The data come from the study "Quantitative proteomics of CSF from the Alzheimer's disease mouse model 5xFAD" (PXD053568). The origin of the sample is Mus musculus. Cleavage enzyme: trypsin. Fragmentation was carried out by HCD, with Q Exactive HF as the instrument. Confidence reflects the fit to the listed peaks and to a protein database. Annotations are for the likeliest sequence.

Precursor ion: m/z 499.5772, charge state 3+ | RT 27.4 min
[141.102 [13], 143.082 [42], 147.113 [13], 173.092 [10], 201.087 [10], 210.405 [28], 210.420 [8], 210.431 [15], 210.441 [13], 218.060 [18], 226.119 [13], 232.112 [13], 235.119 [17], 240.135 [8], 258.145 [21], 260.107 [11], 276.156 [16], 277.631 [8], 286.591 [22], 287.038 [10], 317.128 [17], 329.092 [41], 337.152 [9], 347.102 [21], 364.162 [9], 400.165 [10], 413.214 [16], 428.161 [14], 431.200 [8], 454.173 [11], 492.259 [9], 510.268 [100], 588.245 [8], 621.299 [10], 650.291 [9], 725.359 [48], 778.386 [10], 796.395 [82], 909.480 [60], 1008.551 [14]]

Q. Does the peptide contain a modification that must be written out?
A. Yes. Present: carbamidomethylation on C5.

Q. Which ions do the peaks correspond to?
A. 147.113 is y1 | 276.156 is y2 | 413.214 is y3 | 510.268 is y4 | 725.359 is y6 | 796.395 is y7 | 909.480 is y8 | 1008.551 is y9 | 143.082 is b2 | 588.245 is b6 | 258.145 is y2-H2O | 492.259 is y4-H2O | 621.299 is y5-NH3 | 778.386 is y7-H2O | 173.092 is int(AE-CO) | 201.087 is int(AE) | 218.060 is int(GC[Carbamidomethyl]) | 226.119 is int(QP) | 232.112 is int(C[Carbamidomethyl]V-CO) | 235.119 is int(PH) | 260.107 is int(C[Carbamidomethyl]V) | 317.128 is int(GC[Carbamidomethyl]V) | 329.092 is int(EGC[Carbamidomethyl]-H2O) | 347.102 is int(EGC[Carbamidomethyl]) | 364.162 is int(PHE)

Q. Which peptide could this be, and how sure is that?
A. AAEGC[Carbamidomethyl]VLASQPHEK - 0.99